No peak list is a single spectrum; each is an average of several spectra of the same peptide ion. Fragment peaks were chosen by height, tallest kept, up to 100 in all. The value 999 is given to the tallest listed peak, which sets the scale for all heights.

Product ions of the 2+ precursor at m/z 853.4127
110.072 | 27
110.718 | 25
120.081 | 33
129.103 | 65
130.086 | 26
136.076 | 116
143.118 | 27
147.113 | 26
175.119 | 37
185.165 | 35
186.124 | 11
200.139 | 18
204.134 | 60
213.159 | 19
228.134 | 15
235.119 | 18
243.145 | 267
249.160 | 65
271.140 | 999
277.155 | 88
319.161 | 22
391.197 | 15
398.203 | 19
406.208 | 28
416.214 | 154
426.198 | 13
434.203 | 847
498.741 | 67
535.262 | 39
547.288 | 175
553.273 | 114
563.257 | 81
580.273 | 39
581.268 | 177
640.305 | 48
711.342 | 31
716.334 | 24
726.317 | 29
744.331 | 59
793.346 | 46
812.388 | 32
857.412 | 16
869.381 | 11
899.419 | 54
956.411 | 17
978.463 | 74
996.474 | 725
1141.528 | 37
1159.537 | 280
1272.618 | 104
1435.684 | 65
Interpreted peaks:
147.113	y1
204.134	y2
319.161	y3
416.214	y4
553.273	y5
640.305	y6
711.342	y7
812.388	y8
899.419	y9
996.474	y10
498.741	y10 2+
1159.537	y11
580.273	y11 2+
1272.618	y12
1435.684	y13
271.140	b3
434.203	b4
547.288	b5
129.103	y1-H2O
130.086	y1-NH3
186.124	y2-H2O
398.203	y4-H2O
535.262	y5-H2O
978.463	y10-H2O
1141.528	y11-H2O
243.145	a3
406.208	a4
235.119	int HP
249.160	int IY-CO
277.155	int IY
581.268	int PSTASH
110.072	immonium H
136.076	immonium Y
Proposed peptide: [Carbamyl]-GGIYLYPSTASHPDGK (0.99)
Molecular formula: C76H112N20O25
Calculated monoisotopic mass: 1704.8107 Da
Intensity explained: 90%
Cleavages seen: 13 of 15
Source protein: Fructose-1,6-bisphosphatase class 1 (fbp, P0A993)
Location: 254-269
Species: Escherichia coli
Residues the ladder does not order: G1-I3

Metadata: The sample analysed here came from Escherichia coli. Fragmentation technique: HCD.